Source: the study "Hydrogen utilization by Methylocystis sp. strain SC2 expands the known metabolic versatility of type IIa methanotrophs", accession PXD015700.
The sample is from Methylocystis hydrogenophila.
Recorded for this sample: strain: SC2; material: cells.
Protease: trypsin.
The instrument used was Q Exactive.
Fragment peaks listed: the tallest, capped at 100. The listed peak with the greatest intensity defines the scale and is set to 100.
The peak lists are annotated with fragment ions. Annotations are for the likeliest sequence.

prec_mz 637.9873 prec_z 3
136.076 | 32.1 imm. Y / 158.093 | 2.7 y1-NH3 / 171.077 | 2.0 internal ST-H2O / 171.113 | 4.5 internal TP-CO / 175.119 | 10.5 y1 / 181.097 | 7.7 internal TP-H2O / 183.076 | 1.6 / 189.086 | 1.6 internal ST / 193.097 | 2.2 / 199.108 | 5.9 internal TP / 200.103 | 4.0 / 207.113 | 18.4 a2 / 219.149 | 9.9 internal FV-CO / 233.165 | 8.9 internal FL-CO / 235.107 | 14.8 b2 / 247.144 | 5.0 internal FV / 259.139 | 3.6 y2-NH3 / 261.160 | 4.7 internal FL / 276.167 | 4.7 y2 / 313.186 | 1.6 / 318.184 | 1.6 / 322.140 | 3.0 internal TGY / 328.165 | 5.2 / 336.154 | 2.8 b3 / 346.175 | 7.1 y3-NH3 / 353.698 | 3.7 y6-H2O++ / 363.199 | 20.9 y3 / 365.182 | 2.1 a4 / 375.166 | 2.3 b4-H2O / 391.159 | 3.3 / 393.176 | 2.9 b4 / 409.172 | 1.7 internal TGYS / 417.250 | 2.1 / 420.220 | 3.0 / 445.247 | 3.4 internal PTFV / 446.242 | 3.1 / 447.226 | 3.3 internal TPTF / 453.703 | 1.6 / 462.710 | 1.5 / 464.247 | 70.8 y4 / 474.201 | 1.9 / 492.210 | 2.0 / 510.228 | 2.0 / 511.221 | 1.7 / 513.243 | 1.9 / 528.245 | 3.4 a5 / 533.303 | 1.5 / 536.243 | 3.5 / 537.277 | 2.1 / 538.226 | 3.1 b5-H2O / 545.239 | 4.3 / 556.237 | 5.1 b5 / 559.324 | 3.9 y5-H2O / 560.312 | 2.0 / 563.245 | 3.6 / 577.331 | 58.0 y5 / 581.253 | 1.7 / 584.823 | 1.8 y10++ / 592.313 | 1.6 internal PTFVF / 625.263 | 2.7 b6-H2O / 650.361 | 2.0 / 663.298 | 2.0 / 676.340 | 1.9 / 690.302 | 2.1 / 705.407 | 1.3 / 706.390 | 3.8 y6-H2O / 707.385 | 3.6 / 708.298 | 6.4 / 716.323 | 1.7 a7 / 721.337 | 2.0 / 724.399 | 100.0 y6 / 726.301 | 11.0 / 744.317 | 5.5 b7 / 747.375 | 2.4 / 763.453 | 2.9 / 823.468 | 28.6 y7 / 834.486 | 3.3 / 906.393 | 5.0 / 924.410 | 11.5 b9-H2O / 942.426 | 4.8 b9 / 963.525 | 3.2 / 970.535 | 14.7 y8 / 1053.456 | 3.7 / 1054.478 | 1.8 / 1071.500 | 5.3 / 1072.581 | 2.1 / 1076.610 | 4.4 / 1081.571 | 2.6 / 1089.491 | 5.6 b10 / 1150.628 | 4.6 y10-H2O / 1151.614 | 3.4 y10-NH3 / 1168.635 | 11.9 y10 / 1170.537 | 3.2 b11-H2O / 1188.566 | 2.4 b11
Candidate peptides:
1. YATGYSTPTFVFLTSTR - 0.99
Modified residues: none
Elemental formula: C89H130N20O27
Theoretical neutral mass: 1910.9414 Da
Precursor error: -0.7 ppm
Share of listed intensity explained: 81%
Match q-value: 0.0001
Protein: TonB-dependent receptor (F7D13_10790, A0ABX6EMH0)
Precursor neutral mass: 1910.940 Da
Order not fixed by the main ion series: Y1-A2, S6-T7, P8-T9